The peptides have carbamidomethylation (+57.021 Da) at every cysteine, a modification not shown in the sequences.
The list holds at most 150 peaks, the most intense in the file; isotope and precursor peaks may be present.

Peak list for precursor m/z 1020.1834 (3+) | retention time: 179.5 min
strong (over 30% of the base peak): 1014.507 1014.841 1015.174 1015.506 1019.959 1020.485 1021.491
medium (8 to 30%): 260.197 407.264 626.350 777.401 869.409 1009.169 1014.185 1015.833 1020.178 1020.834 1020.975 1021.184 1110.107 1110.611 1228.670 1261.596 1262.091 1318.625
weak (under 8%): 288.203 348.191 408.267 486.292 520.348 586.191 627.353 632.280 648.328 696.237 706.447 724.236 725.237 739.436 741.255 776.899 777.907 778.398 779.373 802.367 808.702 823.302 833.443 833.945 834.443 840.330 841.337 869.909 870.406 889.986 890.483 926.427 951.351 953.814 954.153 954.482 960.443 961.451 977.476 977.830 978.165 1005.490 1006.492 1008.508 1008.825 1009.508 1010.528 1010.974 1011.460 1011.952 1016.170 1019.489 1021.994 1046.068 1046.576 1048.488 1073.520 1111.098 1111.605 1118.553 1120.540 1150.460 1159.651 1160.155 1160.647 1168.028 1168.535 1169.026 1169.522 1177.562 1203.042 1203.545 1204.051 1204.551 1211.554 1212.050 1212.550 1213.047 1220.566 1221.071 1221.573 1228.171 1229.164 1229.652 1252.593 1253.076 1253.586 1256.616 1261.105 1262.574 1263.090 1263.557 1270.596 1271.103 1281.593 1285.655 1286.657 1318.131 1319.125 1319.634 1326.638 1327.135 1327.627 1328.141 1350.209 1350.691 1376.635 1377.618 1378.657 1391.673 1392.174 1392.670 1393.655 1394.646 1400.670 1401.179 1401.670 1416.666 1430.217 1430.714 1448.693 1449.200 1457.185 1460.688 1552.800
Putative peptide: QACEDHVQAQILPFREDSLDSVLFLK - confident, 99%
Chemical formula: C135H212N36O43S
Intensity explained: 56%
Backbone bonds with an ion: 13 of 25
Protein: Cullin-4A (CUL4A, Q13619)
Protein's organism: Homo sapiens
Neutral mass: 3057.528 Da
Order not fixed by the main ion series: Q1-A2, E4-D5, A9-I11, P13-D20, L25-K26
Peak assignments: 1014.841 prec-NH3^3+ isotope, 1015.174 prec-NH3^3+ 2nd isotope, 1014.507 prec-NH3^3+, 1015.506 prec-NH3^3+ 3rd isotope, 1014.185 prec-H2O^3+, 1020.178 prec^3+, 1110.611 y19^2+ isotope, 407.264 y3, 260.197 y2, 1318.625 b23-NH3^2+ isotope, 1228.670 y21^2+ isotope, 1110.107 y19^2+, 1261.596 b22-NH3^2+, 1262.091 b22-NH3^2+ isotope, 1318.131 b23-NH3^2+, 833.945 y14^2+ isotope, 1212.050 b21-NH3^2+, 833.443 y14^2+, 954.482 y24^3+ 2nd isotope, 1212.550 b21-NH3^2+ isotope, 724.236 b6-NH3, 954.153 y24^3+ isotope, 1391.673 b24-NH3^2+, 1262.574 b11-H2O, 1228.171 y21^2+, 706.447 y6, 1168.535 b20-NH3^2+, 1160.155 y20^2+ isotope, 1229.164 y21^2+ 2nd isotope, 1159.651 y20^2+, 1160.647 y20^2+ 2nd isotope, 1263.557 b11-NH3, 1319.125 b23-NH3^2+ 2nd isotope, 520.348 y4, 823.302 b7-NH3, 1261.105 b22-H2O^2+, 1327.627 b23^2+ 2nd isotope, 1392.174 b24-NH3^2+ isotope, 1376.635 b12-NH3, 1392.670 b24-NH3^2+ 2nd isotope, 1319.634 b23-NH3^2+ 3rd isotope, 840.330 b7, 1326.638 b23^2+, 1393.655 b12, 1211.554 b21-H2O^2+, 834.443 y14^2+ 2nd isotope, 1221.573 b21^2+ 2nd isotope, 1327.135 b23^2+ isotope, 586.191 b5-H2O, 1221.071 b21^2+ isotope, 1213.047 b21-NH3^2+ 2nd isotope, 408.267 y3 isotope, 1046.576 y18^2+ isotope, 1010.974 b17-NH3^2+, 889.986 y15^2+, 1046.068 y18^2+, 841.337 b7 isotope, 953.814 y24^3+, 1150.460 b10-NH3, 725.237 b6-NH3 isotope, 1430.217 y24^2+, 1350.209 y23^2+, 951.351 b8-NH3, 890.483 y15^2+ isotope, 1430.714 y24^2+ isotope, 1220.566 b21^2+, 632.280 b11-NH3^2+, 1168.028 b20-H2O^2+, 741.255 b6, 1394.646 b12 isotope

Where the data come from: The sample was taken from Homo sapiens. Sample details: strain: LoVo. Digestion: trypsin. Acquired with HCD fragmentation.